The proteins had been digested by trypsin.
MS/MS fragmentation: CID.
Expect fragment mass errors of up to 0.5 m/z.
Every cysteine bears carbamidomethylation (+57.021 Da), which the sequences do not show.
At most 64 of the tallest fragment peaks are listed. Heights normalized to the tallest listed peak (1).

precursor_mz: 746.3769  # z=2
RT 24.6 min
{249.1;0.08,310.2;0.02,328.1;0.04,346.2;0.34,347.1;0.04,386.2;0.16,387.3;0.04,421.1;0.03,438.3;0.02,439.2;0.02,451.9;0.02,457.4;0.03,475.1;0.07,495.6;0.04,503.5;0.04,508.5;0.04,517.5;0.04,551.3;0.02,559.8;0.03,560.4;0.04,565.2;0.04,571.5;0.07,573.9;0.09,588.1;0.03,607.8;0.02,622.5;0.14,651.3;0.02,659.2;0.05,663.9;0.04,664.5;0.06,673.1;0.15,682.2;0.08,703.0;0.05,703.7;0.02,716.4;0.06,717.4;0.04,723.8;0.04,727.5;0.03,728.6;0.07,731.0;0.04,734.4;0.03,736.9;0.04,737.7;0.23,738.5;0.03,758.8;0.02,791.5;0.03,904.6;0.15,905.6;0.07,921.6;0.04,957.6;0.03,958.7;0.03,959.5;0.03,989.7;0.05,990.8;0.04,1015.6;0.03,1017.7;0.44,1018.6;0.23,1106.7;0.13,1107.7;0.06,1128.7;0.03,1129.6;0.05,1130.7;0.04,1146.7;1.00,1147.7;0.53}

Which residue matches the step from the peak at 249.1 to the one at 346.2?
Measured gap 97.1 versus residue mass 97.1: a match to proline (P).

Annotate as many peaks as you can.
y2 249.1, y3 346.2, y8 921.6, y10 1106.7, b3 386.2, b5 571.5, b6 734.4, b7 791.5, b8 904.6, b9 1017.7, b10 1146.7, b10 2+ 573.9, b11 2+ 622.5, b12 2+ 673.1, b6-H2O 716.4, b10-H2O 1128.7, b10-NH3 1129.6, p-H2O 2+ 737.7, b3 13C 387.3, b8 13C 905.6, b9 13C 1018.6, y10 13C 1107.7, b10-NH3 13C 1130.7, b10 13C 1147.7

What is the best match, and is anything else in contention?
RNDGKYGLIEPTE
Probability correct: 0.99

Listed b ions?
b3, b5, b6, b7, b8, b9, b10, b11 and b12.

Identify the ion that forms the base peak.
m/z 1146.7: b10, the first 10 residues (RNDGKYGLIE), charge 1+.

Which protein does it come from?
Ribosome hibernation promotion factor (yvyD, P28368), residues 177 to 189.